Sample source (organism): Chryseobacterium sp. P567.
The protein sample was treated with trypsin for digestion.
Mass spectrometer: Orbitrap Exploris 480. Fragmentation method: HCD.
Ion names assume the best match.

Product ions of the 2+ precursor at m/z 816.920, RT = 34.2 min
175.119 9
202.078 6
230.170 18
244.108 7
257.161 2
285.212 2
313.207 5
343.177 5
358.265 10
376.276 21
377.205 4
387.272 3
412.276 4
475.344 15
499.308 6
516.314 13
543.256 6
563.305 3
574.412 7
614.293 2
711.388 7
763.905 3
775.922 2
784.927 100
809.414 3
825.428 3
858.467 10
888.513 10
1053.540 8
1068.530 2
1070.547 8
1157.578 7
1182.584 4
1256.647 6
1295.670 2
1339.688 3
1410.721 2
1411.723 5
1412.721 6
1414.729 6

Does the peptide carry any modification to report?
Yes: a TMT 6/10/11-plex tag on the N-terminus and oxidation on M1.

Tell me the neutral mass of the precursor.
The neutral mass is 1631.825 Da, from (m/z − 1.00728) × 2.

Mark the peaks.
175.12 -> y1 +R; 387.27 -> y3 +LV; 516.31 -> y4 +E; 858.47 -> y7 +NLD; 1070.55 -> y9 +PD; 1157.58 -> y10 +S; 1256.65 -> y11 +V; 377.21 -> b1 +(tmt)-M(ox); 563.31 -> b3 +VS; 257.16 -> y2-NH3; 412.28 -> b2-CH4SO; 499.31 -> b3-CH4SO; 711.39 -> b5-CH4SO; 825.43 -> b6-CH4SO; 1053.54 -> b8-CH4SO; 1182.58 -> b9-CH4SO; 1295.67 -> b10-CH4SO; 784.93 -> parent-CH4SO++; 230.17 -> intact tag

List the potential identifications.
(tmt)-M(ox)VSPDNLDELVR
P(correct): 0.90

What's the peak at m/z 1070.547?
At m/z 1070.547: y9, corresponding to the last 9 residues (PDNLDELVR), charge 1+.

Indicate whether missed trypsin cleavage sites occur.
None.

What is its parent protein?
Electron transfer flavoprotein subunit beta (EG352_04245, A0A1Z3W0R9, Chryseobacterium indologenes), residues 228 to 239 (not unique: other genes encoding it, 2).